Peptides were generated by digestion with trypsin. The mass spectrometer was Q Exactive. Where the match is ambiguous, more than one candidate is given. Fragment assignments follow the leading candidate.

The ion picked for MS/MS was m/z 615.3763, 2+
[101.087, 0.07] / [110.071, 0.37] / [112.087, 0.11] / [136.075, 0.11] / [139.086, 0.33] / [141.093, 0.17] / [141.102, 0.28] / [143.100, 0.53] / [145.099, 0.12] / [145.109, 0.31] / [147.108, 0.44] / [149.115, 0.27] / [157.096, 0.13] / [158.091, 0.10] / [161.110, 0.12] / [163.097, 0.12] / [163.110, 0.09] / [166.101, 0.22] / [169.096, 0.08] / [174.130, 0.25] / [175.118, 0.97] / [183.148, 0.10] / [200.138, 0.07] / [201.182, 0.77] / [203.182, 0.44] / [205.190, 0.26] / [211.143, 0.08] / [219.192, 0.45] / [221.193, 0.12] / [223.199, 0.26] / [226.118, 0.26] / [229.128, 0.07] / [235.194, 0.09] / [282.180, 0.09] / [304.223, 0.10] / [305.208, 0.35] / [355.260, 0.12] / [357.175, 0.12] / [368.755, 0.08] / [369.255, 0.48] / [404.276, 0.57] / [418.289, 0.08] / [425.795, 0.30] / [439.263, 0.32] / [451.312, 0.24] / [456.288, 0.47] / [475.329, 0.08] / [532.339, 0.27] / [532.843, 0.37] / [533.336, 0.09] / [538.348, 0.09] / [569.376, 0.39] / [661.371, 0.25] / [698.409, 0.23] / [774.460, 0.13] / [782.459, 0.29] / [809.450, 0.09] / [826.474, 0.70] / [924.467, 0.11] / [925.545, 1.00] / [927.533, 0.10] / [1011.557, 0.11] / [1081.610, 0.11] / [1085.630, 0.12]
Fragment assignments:
  175.118 y1 +R
  456.288 y4 +PLA
  569.376 y5 +L
  698.409 y6 +E
  826.474 y7 +Q
  404.276 b1 +[+304.2054]-V
  532.339 b2 +Q
  661.371 b3 +E
  774.460 b4 +L
  158.091 y1-NH3
  229.128 y2-NH3
  439.263 y4-NH3
  809.450 y7-NH3
  282.180 int(PLA)
  112.087 immonium R-NH3
  305.208 tag ion
Sequence: [+304.2054]-VQELPLAR (0.98)
Theoretical neutral mass: 1228.7446 Da
Explained intensity: 32%
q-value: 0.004
Neutral mass: 1228.738 Da
Order not fixed by the main ion series: P5-A7